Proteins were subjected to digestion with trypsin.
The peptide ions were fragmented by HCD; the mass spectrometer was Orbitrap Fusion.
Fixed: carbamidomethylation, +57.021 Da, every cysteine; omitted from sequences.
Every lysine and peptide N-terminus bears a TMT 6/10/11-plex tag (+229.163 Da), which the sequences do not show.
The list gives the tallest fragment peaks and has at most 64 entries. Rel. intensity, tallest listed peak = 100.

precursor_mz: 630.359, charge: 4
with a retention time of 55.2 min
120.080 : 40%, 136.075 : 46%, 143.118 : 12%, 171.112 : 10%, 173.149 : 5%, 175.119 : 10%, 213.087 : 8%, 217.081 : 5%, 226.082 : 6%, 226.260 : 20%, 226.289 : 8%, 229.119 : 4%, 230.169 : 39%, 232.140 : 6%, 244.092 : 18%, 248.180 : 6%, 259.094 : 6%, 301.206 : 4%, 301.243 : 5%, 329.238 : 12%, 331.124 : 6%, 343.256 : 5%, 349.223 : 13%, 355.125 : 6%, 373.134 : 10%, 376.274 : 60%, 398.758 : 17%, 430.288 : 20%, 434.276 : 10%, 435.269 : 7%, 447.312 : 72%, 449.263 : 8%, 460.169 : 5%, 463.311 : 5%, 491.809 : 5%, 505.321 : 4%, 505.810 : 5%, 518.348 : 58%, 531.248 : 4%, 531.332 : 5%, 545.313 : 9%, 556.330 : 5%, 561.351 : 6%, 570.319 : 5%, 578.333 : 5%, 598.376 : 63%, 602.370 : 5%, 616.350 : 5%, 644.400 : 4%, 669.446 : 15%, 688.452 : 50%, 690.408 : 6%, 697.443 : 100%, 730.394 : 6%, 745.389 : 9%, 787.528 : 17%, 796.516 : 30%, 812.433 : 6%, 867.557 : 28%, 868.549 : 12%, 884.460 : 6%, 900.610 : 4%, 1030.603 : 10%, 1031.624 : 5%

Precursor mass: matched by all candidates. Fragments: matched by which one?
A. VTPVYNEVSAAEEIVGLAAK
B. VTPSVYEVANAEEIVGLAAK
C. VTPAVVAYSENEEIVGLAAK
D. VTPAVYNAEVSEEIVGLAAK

The answer is C. Per candidate, the matched b and y ions number 8 for A, 8 for B, 13 for C and 10 for D.

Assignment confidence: very strong, 99%
Marked peaks:
- 136.075: imm Y
- 143.118: internal AV-CO
- 171.112: internal AV
- 217.081: internal SE
- 226.082: internal EN-H2O
- 230.169: cleaved tag
- 244.092: internal EN
- 259.094: internal EE
- 301.243: a1
- 329.238: b1
- 331.124: internal SEN
- 355.125: internal ENE-H2O
- 373.134: internal ENE
- 376.274: y1
- 430.288: b2
- 447.312: y2
- 460.169: internal SENE
- 518.348: y3
- 598.376: b4
- 669.446: a5
- 688.452: y5
- 697.443: b5
- 787.528: y6
- 796.516: b6
- 867.557: b7
- 900.610: y7
- 1030.603: b8